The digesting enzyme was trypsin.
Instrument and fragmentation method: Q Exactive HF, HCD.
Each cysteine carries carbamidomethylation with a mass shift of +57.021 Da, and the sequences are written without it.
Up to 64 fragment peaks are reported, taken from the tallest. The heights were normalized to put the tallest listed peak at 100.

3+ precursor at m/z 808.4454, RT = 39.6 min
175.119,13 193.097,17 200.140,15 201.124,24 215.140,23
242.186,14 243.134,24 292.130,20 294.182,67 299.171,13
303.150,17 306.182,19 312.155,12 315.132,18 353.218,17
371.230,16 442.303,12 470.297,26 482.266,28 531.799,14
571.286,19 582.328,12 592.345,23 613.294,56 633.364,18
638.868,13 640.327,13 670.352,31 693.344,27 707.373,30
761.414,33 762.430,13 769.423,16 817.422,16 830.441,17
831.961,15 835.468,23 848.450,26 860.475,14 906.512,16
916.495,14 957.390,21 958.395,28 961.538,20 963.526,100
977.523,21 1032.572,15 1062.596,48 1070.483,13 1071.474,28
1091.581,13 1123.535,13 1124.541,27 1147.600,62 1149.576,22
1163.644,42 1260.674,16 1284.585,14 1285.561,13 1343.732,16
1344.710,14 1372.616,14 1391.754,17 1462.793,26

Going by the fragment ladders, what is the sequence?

A neutral mass of 2422.314 Da follows from the precursor at m/z 808.4454 with charge 3+.

Reading from the C-terminal end, the y series starts at water plus a proton (19.018):
y2 294.182: +275.164 = maybe F + K; order not shown
y? 592.345: +298.163 = a stretch of undetermined residues
y? 707.373: +115.028 = D
y? 835.468: +128.095 = K
y? 906.512: +71.044 = A
y? 963.526: +57.014 = G
y? 1062.596: +99.070 = V
y? 1163.644: +101.048 = T
y? 1391.754: +228.110 = maybe D + L/I, or E + V, or M + P; order not shown
y? 1462.793: +71.039 = A
Remaining mass between the last y ion and MH+: 960.53 = a stretch of undetermined residues

The b ions, taken from the N-terminus, build up from a proton (1.007):
b2 242.186: +241.179 = maybe K + L/I; order not shown
b3 371.230: +129.044 = E
b4 470.297: +99.067 = V
b5 633.364: +163.067 = Y
b6 761.414: +128.050 = Q
b7 848.450: +87.036 = S
b8 961.538: +113.088 = L/I
b9 1032.572: +71.034 = A
b10 1147.600: +115.028 = D
b11 1260.674: +113.074 = L/I

So far the sequence reads [241.179 Da]EVYQSLADLTVGAKD[298.163 Da][275.164 Da], with masses in place of the unread parts. L stands for leucine or isoleucine, which have the same mass.

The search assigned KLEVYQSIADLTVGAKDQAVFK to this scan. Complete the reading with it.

241.179 = KL (calculated 241.179)
298.163 = QAV (calculated 298.164)
275.164 = FK (calculated 275.163)
Peptide mass: 2422.311 Da (calculated).

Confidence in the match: confident, 99%
Annotation:
* 200.140 = int AK
* 201.124 = int SI
* 215.140 = int LT
* 242.186 = b_2
* 243.134 = int LE
* 292.130 = int YQ
* 294.182 = y_2
* 299.171 = int QAV
* 315.132 = int DQA
* 353.218 = b_3-H2O
* 371.230 = b_3
* 442.303 = a_4
* 470.297 = b_4
* 482.266 = y_9^2
* 531.799 = y_10^2
* 582.328 = y_11^2
* 592.345 = y_5
* 633.364 = b_5
* 638.868 = y_12^2
* 707.373 = y_6
* 761.414 = b_6
* 830.441 = b_7-H2O
* 831.961 = y_16^2
* 835.468 = y_7
* 848.450 = b_7
* 906.512 = y_8
* 916.495 = b_17^2
* 961.538 = b_8
* 963.526 = y_9
* 977.523 = y_18^2
* 1032.572 = b_9
* 1062.596 = y_10
* 1091.581 = y_20^2
* 1147.600 = b_10
* 1163.644 = y_11
* 1260.674 = b_11
* 1343.732 = b_12-H2O
* 1344.710 = b_12-NH3
* 1391.754 = y_13
* 1462.793 = y_14